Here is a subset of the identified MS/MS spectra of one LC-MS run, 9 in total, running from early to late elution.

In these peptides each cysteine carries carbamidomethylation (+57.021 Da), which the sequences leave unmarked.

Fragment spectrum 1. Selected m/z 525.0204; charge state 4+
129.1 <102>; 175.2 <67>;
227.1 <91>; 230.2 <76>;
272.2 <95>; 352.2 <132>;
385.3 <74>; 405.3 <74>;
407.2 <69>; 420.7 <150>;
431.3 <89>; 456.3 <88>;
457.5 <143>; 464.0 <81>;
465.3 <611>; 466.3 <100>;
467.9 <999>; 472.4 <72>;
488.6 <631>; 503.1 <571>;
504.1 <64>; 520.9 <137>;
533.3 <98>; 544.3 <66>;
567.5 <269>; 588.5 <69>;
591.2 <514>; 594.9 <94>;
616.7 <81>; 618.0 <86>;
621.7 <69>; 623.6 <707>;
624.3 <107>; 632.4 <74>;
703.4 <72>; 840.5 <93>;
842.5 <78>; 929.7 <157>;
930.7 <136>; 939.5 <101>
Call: AGTPAAEREDAVPEAVKTER 0.99
Modifications: none
Elemental formula: C87H145N27O33
Matched intensity: 43%
Backbone bonds with an ion: 10 of 19
Protein's organism: Methylorubrum extorquens
Order not shown by the fragments: A1-G2, A6-V12, P13-E14, T18-E19
Peak identities: y17+++ at 623.6, y8++ at 465.3, y16+++ at 591.2, y15+++ at 567.5, y8 at 929.7, p-H2O++++ at 520.9, y6++ at 352.2, b13-H2O++ at 624.3, b2 at 129.1, y4 at 533.3, b3 at 230.2, y5 at 632.4, y3 at 405.3, y6 at 703.4, y1 at 175.2

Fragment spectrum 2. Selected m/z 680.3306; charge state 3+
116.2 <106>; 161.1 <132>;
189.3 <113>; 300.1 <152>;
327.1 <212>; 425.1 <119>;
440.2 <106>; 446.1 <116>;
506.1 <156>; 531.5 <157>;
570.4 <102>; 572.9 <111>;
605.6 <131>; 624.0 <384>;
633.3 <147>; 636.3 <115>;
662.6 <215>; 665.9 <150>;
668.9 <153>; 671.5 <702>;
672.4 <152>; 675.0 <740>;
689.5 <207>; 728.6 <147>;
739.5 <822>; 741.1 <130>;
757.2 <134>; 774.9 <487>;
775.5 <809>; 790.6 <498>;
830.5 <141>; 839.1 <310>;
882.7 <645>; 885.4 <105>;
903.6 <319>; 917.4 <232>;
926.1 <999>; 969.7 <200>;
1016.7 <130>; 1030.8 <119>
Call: TSSSQAEGAEREFQAATLR 0.99
Modifications: none
Elemental formula: C83H135N27O33
Matched intensity: 48%
Backbone bonds with an ion: 9 of 18
Order not shown by the fragments: G8-Q14, A16-R19
Peak identities: y17++ at 926.1, y13++ at 739.5, y12++ at 675.0, y16++ at 882.7, b15++ at 790.6, y14++ at 774.9, y15++ at 839.1, y18++ at 969.7, y5 at 531.5, y12-H2O++ at 665.9, a2 at 161.1, b2 at 189.3

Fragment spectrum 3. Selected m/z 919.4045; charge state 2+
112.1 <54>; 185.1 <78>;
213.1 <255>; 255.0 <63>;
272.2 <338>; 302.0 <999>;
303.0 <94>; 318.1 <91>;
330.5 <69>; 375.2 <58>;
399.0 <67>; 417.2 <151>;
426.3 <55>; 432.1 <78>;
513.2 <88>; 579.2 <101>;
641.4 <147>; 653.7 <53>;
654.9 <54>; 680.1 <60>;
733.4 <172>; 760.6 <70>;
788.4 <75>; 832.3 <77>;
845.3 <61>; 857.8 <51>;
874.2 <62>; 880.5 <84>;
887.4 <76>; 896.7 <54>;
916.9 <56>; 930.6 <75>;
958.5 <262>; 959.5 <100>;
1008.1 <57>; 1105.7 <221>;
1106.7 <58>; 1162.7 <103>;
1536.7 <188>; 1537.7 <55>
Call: RDPGSQFGLFGGSDDPDA 0.99
Modifications: none
Elemental formula: C78H112N22O30
Matched intensity: 69%
Backbone bonds with an ion: 11 of 17
Protein's organism: Methylorubrum extorquens
Order not shown by the fragments: R1-D2, P3-G4, G12-D14, P16-A18
Peak identities: y3 at 302.0, b2 at 272.2, b9 at 958.5, b10 at 1105.7, b15 at 1536.7, y8 at 733.4, y4 at 417.2, b6 at 641.4, b11 at 1162.7, b9 13C at 959.5, b5 at 513.2, y9 at 880.5, b7 at 788.4, a9 at 930.6, a7 at 760.6, b2-NH3 at 255.0, b8 at 845.3, b10 13C at 1106.7, b4 at 426.3, b15 13C at 1537.7

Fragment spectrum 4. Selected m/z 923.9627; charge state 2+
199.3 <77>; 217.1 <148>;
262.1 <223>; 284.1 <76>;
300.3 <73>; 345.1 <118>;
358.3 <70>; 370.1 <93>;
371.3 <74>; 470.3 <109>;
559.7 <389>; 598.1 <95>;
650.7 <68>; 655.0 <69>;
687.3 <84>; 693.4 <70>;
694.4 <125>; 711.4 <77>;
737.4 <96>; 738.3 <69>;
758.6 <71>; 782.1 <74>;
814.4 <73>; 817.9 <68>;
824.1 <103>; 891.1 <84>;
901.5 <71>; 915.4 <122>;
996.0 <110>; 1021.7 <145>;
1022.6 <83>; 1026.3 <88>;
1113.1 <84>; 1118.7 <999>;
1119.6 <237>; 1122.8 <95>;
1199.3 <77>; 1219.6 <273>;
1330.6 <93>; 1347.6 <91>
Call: LGISEQTPPTEGLFDSR 0.99
Modifications: none
Elemental formula: C80H127N21O29
Matched intensity: 54%
Backbone bonds with an ion: 7 of 16
Protein's organism: Methylorubrum extorquens
Order not shown by the fragments: L1-I3, S4-E5, P9-E11, G12-D15, S16-R17
Peak identities: y10 at 1118.7, y10++ at 559.7, y11 at 1219.6, y10 13C at 1119.6, y2 at 262.1, y9 at 1021.7, y6 at 694.4, y12-NH3 at 1330.6, y12 at 1347.6, y9 13C at 1022.6, b7-H2O at 711.4, b3 at 284.1

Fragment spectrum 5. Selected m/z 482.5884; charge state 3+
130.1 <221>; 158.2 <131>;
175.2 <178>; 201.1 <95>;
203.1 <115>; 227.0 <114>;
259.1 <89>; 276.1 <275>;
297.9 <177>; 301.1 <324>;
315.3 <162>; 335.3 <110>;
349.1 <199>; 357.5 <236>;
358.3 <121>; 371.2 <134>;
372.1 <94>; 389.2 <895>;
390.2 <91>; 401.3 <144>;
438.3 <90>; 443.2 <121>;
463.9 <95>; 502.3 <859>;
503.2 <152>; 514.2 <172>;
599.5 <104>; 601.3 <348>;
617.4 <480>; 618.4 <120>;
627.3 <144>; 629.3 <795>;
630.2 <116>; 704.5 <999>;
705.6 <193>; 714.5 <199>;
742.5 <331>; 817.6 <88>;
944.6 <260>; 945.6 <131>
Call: DNRGWLSDLLTR 0.99
Modifications: none
Elemental formula: C62H100N20O20
Matched intensity: 71%
Backbone bonds with an ion: 8 of 11
Order not shown by the fragments: D1-G4
Peak identities: y6 at 704.5, y3 at 389.2, y4 or y8++ at 502.3, b5 at 629.3, y5 at 617.4, a5 at 601.3, b6 at 742.5, y2 at 276.1, b8 at 944.6, y6 13C at 705.6, y1 at 175.2, b5++ at 315.3, y1-NH3 at 158.2, b8 13C at 945.6, b4 at 443.2, a3 at 358.3, y5 13C at 618.4, b5 13C at 630.2, b8-H2O++ at 463.9, y3 13C at 390.2, y2-NH3 at 259.1, y7 at 817.6

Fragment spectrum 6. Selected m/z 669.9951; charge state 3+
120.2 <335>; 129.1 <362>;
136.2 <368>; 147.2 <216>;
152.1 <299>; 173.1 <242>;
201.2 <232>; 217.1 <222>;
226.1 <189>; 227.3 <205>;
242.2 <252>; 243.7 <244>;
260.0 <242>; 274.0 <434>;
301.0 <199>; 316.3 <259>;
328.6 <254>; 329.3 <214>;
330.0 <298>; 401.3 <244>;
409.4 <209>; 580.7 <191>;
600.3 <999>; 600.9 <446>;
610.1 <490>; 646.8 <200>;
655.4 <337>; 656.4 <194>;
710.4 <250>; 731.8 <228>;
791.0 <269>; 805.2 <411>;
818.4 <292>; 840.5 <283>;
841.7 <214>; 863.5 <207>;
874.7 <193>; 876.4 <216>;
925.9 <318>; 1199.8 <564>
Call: GSDLTDGYPEFTFGVFKK 0.90
Modifications: none
Elemental formula: C94H134N20O29
Matched intensity: 33%
Backbone bonds with an ion: 5 of 17
Order not shown by the fragments: G1-D3, T5-D6, G7-Y8, P9-K17
Peak identities: y10++ at 600.3, y10 at 1199.8, Imm-Y at 136.2, y1-H2O at 129.1, Imm-F at 120.2, y14++ at 818.4, b3-H2O at 242.2, y12++ at 710.4, b3 at 260.0, y1 at 147.2

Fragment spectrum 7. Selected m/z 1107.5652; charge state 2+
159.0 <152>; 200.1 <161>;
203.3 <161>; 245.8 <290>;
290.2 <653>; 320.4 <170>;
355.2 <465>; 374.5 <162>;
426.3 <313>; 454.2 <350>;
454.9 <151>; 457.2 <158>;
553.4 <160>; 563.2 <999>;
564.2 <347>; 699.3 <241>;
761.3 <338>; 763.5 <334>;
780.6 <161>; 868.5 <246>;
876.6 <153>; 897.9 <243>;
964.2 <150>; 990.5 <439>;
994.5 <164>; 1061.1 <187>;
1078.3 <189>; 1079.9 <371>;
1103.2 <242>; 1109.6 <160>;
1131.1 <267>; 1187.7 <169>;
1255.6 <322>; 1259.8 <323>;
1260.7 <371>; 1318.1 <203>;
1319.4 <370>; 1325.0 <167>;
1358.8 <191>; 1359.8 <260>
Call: SAMIPEQVVGPDGGITVPYAGR 0.90
Modifications: none
Elemental formula: C97H156N26O31S
Matched intensity: 37%
Backbone bonds with an ion: 9 of 21
Order not shown by the fragments: S1-A2, I4-V8, G10-P11, T16-V17, P18-R22
Peak identities: y5 at 563.2, b3 at 290.2, y10 at 990.5, y5 13C at 564.2, y7 at 763.5, y13 at 1259.8, y14 at 1358.8, b10-H2O at 994.5, b11 at 1109.6, y11++ at 553.4, y8 at 876.6, b2 at 159.0

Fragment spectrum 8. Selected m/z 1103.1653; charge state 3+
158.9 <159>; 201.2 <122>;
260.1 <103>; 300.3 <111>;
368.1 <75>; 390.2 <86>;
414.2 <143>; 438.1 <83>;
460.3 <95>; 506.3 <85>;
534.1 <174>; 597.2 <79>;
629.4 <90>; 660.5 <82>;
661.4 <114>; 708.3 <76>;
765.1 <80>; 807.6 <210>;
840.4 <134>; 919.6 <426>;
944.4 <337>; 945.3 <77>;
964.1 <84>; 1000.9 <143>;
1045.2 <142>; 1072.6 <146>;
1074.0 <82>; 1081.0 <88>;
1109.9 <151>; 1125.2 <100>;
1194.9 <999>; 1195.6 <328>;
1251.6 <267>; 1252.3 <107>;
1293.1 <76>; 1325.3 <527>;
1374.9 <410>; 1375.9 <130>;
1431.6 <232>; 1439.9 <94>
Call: TGDSAEVFIGDESIGVLADDKEDGDDSFTFR 0.90
Modifications: none
Elemental formula: C141H211N35O57
Matched intensity: 35%
Backbone bonds with an ion: 8 of 30
Protein's organism: Methylorubrum extorquens
Order not shown by the fragments: T1-G2, D3-V7, G10-S13, I14-D19, D20-E22, G24-R31
Peak identities: y22++ at 1194.9, y8 at 944.4, y12 at 1431.6, b8 at 807.6, b2 at 158.9, b5-H2O at 414.2, y18++ at 1000.9, b22++ at 1125.2, b7 at 660.5, y8 13C at 945.3

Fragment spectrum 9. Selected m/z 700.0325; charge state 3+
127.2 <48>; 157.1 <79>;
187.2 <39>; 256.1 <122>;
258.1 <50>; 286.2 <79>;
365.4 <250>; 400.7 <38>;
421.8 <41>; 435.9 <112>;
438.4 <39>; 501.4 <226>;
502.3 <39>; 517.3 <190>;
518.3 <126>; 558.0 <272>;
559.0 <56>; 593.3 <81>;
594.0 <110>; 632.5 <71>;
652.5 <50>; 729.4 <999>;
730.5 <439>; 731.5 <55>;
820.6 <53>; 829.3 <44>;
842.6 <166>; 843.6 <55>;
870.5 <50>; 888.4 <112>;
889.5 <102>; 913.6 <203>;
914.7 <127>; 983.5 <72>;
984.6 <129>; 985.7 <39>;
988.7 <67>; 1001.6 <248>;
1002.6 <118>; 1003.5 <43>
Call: VWDEDATALLAALPDASLAR 0.90
Modifications: none
Elemental formula: C93H148N24O31
Matched intensity: 75%
Backbone bonds with an ion: 8 of 19
Protein's organism: Methylorubrum extorquens
Order not shown by the fragments: V1-W2, D3-A8, P14-D15, A16-R20
Peak identities: y7 at 729.4, y7 13C at 730.5, b10++ at 558.0, y7++ at 365.4, b9 at 1001.6, b9++ at 501.4, y9 at 913.6, y5 at 517.3, y8 at 842.6, y10 at 984.6, y9 13C at 914.7, b9 13C at 1002.6, b8 at 888.4, b11++ at 593.3, b2 at 286.2, y1-H2O at 157.1, b9-H2O at 983.5, y8 13C at 843.6, y8++ at 421.8, y10 13C at 985.7

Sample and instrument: organism=Methylorubrum extorquens PA1. Recorded for this sample: strain: PA1; material: bacterial cells. Proteolysis: trypsin. Data were collected with HCD fragmentation on Orbitrap Fusion. The fragment scans are low resolution (about ±0.5 m/z).